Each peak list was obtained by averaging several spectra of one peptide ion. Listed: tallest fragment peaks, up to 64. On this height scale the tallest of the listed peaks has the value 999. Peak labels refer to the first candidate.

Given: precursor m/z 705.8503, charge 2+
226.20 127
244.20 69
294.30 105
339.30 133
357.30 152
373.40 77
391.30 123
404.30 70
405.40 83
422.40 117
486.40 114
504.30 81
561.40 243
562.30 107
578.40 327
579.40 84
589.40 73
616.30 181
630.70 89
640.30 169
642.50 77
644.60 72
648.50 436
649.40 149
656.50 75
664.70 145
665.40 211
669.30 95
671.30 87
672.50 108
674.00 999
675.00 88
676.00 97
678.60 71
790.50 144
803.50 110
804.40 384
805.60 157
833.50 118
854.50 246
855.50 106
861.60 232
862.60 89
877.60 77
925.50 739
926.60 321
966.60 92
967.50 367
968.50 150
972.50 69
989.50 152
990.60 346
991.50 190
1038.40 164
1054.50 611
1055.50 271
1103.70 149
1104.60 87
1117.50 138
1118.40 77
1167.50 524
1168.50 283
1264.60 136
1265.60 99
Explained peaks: 294.30 (y2 +FK), 422.40 (y3 +Q), 578.40 (y5 +GV), 854.50 (y7 +M(+15.99)E), 925.50 (y8 +A), 1054.50 (y9 +E), 1167.50 (y10 +L), 648.50 (y11²⁺ +K), 244.20 (b2 +DK), 357.30 (b3 +L), 486.40 (b4 +E), 833.50 (b7 +AM(+15.99)E), 989.50 (b9 +GV), 1117.50 (b10 +Q), 1264.60 (b11 +F), 404.30 (y3-H2O), 504.30 (y4-NH3), 561.40 (y5-NH3), 226.20 (b2-H2O), 339.30 (b3-H2O), 972.50 (b9-NH3), 562.30 (y5-NH3 isotope), 579.40 (y5 isotope), 855.50 (y7 isotope), 926.60 (y8 isotope), 1055.50 (y9 isotope), 1118.40 (b10 isotope), 1168.50 (y10 isotope), 1265.60 (b11 isotope)
Candidate peptides:
1. DKLEAM(+15.99)EGVQFK (prob. 99%)
Modified residues: oxidation on M6
Molecular formula: C61H99N15O21S
Calculated monoisotopic mass: 1409.6861 Da
Matched intensity: 51%
Bond coverage: 9 of 11
From protein: Chromosome partition protein MukB (mukB, P22523)
Position in protein: 155-166

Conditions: The sample under study is from Escherichia coli. Spectra were acquired by CID fragmentation. Expect fragment mass errors of up to 0.5 m/z.